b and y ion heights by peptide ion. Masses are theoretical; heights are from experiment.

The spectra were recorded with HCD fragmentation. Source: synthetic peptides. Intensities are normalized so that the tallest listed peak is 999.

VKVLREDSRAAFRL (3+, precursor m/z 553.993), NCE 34
132.102/22 (y_1)
228.171/20 (b_2)
327.239/9 (b_3)
367.227/7 (y_6²⁺)
410.743/999 (y_7²⁺)
435.271/6 (y_3)
464.267/14 (b_8²⁺)
468.257/16 (y_8²⁺)
506.309/10 (y_4)
532.778/6 (y_9²⁺)
542.317/23 (b_9²⁺)
577.346/40 (y_5)
596.424/10 (b_5)
610.828/6 (y_10²⁺)
667.370/7 (y_11²⁺)
686.888/17 (b_12²⁺)
716.905/19 (y_12²⁺)
725.467/8 (b_6)
840.494/435 (b_7)

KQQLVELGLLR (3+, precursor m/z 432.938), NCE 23
175.119/46 (y_1)
193.113/1 (b_3²⁺)
201.147/11 (y_3²⁺)
229.658/23 (y_4²⁺)
249.655/38 (b_4²⁺)
257.161/8 (b_2)
286.200/147 (y_5²⁺)
288.203/158 (y_2)
299.190/99 (b_5²⁺)
350.721/20 (y_6²⁺)
363.711/106 (b_6²⁺)
385.219/93 (b_3)
400.255/12 (y_7²⁺)
401.287/119 (y_3)
420.253/19 (b_7²⁺)
448.764/15 (b_8²⁺)
456.797/2 (y_8²⁺)
458.309/999 (y_4)
498.303/534 (b_4)
571.393/411 (y_5)
597.372/269 (b_5)
700.435/438 (y_6)
726.414/524 (b_6)
799.504/16 (y_7)
839.499/11 (b_7)
896.520/24 (b_8)
1009.604/2 (b_9)

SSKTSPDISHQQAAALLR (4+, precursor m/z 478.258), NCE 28
175.071/48 (b_2)
175.119/169 (y_1)
201.147/40 (y_3²⁺)
236.666/32 (y_4²⁺)
272.184/19 (y_5²⁺)
288.203/322 (y_2)
294.653/13 (b_6²⁺)
303.166/50 (b_3)
352.167/102 (b_7²⁺)
390.191/28 (b_11³⁺)
401.287/451 (y_3)
404.214/64 (b_4)
408.709/16 (b_8²⁺)
432.877/107 (b_12³⁺)
472.324/999 (y_4)
473.928/150 (y_13³⁺)
491.246/214 (b_5)
504.291/142 (y_9²⁺)
520.754/28 (b_10²⁺)
543.361/562 (y_5)
547.807/395 (y_10²⁺)
579.320/53 (y_16³⁺)
584.783/229 (b_11²⁺)
588.299/31 (b_6)
604.349/231 (y_11²⁺)
608.331/61 (y_17³⁺)
614.398/150 (y_6)
648.813/620 (b_12²⁺)
661.862/194 (y_12²⁺)
684.331/356 (b_13²⁺)
703.326/313 (b_7)
710.389/71 (y_13²⁺)
719.850/127 (b_14²⁺)
742.457/97 (y_7)
753.905/27 (y_14²⁺)
755.368/70 (b_15²⁺)
804.429/46 (y_15²⁺)
816.410/19 (b_8)
870.516/89 (y_8)
1040.501/19 (b_10)